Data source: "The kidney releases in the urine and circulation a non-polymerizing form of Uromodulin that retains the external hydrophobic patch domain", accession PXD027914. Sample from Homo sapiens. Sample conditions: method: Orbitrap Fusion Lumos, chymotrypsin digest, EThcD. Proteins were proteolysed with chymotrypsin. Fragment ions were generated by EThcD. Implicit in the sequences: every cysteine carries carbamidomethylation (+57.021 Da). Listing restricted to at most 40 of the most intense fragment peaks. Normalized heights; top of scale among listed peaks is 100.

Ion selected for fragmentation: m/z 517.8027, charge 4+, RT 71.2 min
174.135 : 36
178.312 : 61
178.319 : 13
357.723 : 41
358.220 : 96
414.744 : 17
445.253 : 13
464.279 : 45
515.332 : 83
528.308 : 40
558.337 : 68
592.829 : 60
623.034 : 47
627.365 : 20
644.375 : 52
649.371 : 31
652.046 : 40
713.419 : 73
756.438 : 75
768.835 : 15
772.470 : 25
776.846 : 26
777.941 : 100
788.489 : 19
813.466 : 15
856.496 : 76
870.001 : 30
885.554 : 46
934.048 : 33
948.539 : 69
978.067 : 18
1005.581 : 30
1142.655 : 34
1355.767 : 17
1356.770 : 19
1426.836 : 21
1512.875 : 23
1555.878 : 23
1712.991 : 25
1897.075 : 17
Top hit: RSPSIRNVQELKEAIKSL 0.99
Monoisotopic mass: 2067.1800 Da
Intensity explained: 86%
Organism: Homo sapiens
Peak assignments:
y7: 788.489
z5: 515.332
z6: 644.375
z7: 772.470
z8: 885.554
z10: 1142.655
z12: 1355.767
z13 2+: 756.438
z15 2+: 856.496
z17 2+: 948.539
c1: 174.135
c3: 358.220
c4: 445.253
c5: 558.337
c6 2+: 357.723
c7 2+: 414.744
c8 2+: 464.279
c9 2+: 528.308
c10 2+: 592.829
c11 2+: 649.371
c12 2+: 713.419
c13 2+: 777.941
c14 2+: 813.466
c15 2+: 870.001
c16 2+: 934.048
c16 3+: 623.034
c17 3+: 652.046
z12+H: 1356.770
z13+H: 1512.875
z15+H: 1712.991
z17+H: 1897.075